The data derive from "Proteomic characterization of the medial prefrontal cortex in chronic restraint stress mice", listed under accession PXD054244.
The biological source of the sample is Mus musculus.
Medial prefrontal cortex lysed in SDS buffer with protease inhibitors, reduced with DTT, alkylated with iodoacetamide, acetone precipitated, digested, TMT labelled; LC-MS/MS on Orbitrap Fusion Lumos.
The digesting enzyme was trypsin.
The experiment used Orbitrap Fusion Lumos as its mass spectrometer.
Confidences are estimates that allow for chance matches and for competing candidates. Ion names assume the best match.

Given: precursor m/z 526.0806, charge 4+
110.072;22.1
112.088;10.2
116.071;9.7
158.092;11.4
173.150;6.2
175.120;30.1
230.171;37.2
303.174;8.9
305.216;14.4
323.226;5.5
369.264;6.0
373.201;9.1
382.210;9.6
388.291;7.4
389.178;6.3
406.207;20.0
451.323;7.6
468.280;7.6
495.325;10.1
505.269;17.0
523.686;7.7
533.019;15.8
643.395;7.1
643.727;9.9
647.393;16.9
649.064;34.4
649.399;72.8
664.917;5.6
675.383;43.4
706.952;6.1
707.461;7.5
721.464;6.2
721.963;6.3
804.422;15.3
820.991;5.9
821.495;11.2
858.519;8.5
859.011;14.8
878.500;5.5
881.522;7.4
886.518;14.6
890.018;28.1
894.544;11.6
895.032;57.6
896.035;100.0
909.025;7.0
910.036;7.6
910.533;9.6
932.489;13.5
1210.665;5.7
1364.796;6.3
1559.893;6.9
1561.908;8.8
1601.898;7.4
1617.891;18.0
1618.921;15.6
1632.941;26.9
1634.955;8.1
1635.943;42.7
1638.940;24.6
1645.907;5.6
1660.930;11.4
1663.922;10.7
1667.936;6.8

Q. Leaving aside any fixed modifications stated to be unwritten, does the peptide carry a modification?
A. Yes, the peptide carries a TMTpro tag on the N-terminus, a TMTpro tag on K1 and a TMTpro tag on K2.

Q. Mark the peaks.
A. y1 +R 175.120, y4 +GSS 406.207, y5 +V 505.269, y7 +GI 675.383, y8 +E 804.422, y9 +Q 932.489, y10 +K[+304.2071] 1364.796, b1^2 +[+304.2071]-K[+304.2071] 369.264, b5^3 495.325, b6^3 +I 533.019, y1-NH3 158.092, y4-NH3 389.178, immonium R-NH3 112.088, whole tag 305.216

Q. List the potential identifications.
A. [+304.2071]-K[+304.2071]K[+304.2071]QEGIVGSSR - very strong

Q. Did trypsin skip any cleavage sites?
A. Cleavage did not occur after K1 and K2; the total is 2.

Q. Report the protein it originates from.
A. H(+)/Cl(-) exchange transporter 3 (Clcn3, P51791), residues 721 to 731.

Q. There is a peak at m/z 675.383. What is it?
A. mz=675.383; ion=y7; description=the last 7 residues (GIVGSSR), charge 1+